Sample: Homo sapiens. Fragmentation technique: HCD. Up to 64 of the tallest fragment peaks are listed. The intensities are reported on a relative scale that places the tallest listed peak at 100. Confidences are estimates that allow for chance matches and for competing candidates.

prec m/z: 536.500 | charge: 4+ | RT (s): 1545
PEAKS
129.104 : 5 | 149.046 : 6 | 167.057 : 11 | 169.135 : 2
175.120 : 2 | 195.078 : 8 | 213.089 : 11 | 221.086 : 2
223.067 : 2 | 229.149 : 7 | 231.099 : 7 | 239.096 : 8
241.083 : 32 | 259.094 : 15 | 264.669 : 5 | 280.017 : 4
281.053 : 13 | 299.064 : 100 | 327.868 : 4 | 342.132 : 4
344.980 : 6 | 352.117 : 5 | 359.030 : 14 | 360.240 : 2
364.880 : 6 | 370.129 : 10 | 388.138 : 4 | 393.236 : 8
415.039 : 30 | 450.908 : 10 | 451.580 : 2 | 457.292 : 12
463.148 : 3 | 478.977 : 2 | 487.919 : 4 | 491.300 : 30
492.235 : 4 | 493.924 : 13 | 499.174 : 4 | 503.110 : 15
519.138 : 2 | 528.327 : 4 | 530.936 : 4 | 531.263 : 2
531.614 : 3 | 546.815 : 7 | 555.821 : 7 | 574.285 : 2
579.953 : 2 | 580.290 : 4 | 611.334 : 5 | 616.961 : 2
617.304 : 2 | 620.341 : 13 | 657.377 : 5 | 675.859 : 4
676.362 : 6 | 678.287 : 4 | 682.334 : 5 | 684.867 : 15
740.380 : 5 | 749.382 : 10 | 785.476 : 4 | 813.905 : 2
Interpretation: EEEEEEEEEPVKEAPGKR - 99%
Explained intensity: 41%
Source protein: Nucleolin (NCL, P19338)
Marked peaks: y1+ = 175.120, y4++ = 229.149, a2+ = 231.099, b2-H2O+ = 241.083, b2+ = 259.094, y5++ = 264.669, y9+++ = 327.868, y3+ = 360.240, b3-H2O+ = 370.129, b3+ = 388.138, y7++ = 393.236, y4+ = 457.292, y9++ = 491.300, b4-H2O+ = 499.174, y5+ = 528.327, y10-H2O++ = 546.815, y10++ = 555.821, y11-H2O++ = 611.334, y11++ = 620.341, y6+ = 657.377, y12-H2O++ = 675.859, y12-H2O++ 13C = 676.362, y12++ = 684.867, y13-H2O++ = 740.380, y13++ = 749.382, y7+ = 785.476, y14++ = 813.905